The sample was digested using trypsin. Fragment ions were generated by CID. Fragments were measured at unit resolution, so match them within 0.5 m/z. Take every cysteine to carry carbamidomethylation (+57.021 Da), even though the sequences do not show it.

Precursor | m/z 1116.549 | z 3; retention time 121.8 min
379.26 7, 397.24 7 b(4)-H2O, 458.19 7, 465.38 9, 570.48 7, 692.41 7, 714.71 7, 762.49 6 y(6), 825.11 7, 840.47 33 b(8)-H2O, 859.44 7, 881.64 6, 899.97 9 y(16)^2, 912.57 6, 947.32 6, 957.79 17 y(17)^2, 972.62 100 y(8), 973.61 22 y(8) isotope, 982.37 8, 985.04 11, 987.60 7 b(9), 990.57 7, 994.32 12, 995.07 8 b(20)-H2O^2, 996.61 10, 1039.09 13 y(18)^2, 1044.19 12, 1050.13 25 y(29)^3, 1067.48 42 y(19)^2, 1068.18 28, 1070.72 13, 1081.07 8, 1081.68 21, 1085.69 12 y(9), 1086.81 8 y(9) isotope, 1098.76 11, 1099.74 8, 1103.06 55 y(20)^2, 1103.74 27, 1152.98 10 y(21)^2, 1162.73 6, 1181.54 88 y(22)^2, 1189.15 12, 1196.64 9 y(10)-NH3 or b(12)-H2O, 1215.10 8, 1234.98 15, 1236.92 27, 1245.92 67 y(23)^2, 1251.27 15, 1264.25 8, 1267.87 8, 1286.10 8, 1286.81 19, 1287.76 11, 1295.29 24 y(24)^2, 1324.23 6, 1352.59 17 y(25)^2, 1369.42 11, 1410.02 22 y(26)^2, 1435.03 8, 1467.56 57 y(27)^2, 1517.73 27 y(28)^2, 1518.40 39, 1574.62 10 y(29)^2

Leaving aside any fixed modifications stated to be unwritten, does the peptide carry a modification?
No modifications to list.

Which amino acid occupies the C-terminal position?
Lysine, i.e. K.

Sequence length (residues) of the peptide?
Its length is 31 residues.

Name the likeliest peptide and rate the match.
#1 EALTDDNVEGVAGYDGLSLSQQIPLSEHVYK, 99%

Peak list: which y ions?
y6, y8, y9, y16, y17, y18, y19, y20, y21, y22, y23, y24, y25, y26, y27, y28 and y29.

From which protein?
D-lactate dehydrogenase (NWMN_2459, A0A0H3KAJ0), residues 33 to 63.

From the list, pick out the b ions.
b9.